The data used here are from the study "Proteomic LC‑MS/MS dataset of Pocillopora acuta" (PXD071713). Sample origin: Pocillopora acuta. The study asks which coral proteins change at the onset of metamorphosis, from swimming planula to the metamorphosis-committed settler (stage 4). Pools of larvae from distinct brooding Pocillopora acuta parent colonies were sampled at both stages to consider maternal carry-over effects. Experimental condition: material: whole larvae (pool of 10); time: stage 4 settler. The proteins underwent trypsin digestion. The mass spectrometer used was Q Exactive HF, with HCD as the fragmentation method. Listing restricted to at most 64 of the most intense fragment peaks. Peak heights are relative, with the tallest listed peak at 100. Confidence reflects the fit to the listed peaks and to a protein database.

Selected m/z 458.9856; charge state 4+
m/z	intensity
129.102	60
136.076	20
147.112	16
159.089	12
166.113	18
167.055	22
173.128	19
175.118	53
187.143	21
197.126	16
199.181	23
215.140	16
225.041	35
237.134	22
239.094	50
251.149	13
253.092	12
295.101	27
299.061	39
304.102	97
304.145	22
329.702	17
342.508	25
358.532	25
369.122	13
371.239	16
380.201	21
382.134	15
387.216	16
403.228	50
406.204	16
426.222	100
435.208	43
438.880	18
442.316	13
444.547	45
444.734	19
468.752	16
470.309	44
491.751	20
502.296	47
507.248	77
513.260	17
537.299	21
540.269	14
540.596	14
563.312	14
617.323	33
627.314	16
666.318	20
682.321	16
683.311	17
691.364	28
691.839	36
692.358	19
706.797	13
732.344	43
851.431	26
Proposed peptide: RLTVHEDIHDDVVER
Conf.: 99%
Modified residues: none | Formula: C77H125N25O27 | Monoisotopic mass: 1831.9177 Da | Error: -2.4 ppm | Bonds covered: 9 of 14 | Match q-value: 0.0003 | Measured neutral mass: 1831.913 Da
Peak labels:
| m/z | ion |
|---|---|
| 175.118 | y1 |
| 403.228 | y3 |
| 502.296 | y4 |
| 617.323 | y5 |
| 732.344 | y6 |
| 435.208 | y7 2+ |
| 491.751 | y8 2+ |
| 682.321 | y11 2+ |
| 371.239 | b3 |
| 470.309 | b4 |
| 851.431 | b7 |
| 426.222 | b7 2+ |
| 406.204 | b10 3+ |
| 666.318 | b11 2+ |
| 444.547 | b11 3+ |
| 382.134 | int(HED) |